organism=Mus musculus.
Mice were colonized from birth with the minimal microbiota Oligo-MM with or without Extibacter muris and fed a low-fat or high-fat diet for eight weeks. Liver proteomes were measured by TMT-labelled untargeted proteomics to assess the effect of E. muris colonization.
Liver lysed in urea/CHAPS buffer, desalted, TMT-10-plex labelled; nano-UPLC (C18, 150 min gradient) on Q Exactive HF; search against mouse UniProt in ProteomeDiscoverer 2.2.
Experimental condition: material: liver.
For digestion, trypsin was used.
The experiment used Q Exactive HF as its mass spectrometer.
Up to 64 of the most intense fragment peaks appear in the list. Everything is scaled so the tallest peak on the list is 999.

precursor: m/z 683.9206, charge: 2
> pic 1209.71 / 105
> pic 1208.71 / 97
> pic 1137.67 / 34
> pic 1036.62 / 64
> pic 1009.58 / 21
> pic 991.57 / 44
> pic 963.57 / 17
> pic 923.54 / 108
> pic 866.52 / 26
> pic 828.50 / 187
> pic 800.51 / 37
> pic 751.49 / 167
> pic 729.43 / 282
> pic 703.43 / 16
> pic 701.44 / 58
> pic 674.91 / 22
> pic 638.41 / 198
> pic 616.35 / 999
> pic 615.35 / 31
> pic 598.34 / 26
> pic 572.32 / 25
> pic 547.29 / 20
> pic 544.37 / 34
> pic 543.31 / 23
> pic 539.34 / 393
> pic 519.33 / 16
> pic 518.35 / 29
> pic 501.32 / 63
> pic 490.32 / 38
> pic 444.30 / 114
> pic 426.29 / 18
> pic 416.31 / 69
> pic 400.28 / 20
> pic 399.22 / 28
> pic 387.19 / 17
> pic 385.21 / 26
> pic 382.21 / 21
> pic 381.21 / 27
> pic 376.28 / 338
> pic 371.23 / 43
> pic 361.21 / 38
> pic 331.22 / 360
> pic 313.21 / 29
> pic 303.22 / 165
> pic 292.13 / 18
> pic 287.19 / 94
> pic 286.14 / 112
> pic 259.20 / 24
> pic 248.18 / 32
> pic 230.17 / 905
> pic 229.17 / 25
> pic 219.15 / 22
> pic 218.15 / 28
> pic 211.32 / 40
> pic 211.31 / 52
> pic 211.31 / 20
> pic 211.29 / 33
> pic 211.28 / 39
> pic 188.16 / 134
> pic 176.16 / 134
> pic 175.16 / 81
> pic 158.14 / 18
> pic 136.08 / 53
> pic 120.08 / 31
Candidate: [+229.1629]-TLGDIVYK[+229.1629]
How sure: 99%
Alternatives: none
PTMs: a TMT 6/10/11-plex tag on the N-terminus and a TMT 6/10/11-plex tag on K8
Error: -0.5 ppm
Matched intensity: 76%
Bonds covered: 7 of 7
Organism: Mus musculus
Peptide ends: one end was not made by the enzyme
Order not fixed by the main ion series: none
Explained peaks:
  136.08 imm(Y)
  230.17 cleaved tag
  286.14 LGD internal
  303.22 a1
  331.22 b1
  376.28 y1
  385.21 GDIV internal
  399.22 LGDI internal
  416.31 a2
  426.29 b2-H2O
  444.30 b2
  501.32 b3
  539.34 y2
  598.34 b4-H2O
  616.35 b4
  638.41 y3
  674.91 prec-H2O 2+
  701.44 a5
  729.43 b5
  751.49 y4
  800.51 a6
  828.50 b6
  866.52 y5
  923.54 y6
  963.57 a7
  991.57 b7
  1036.62 y7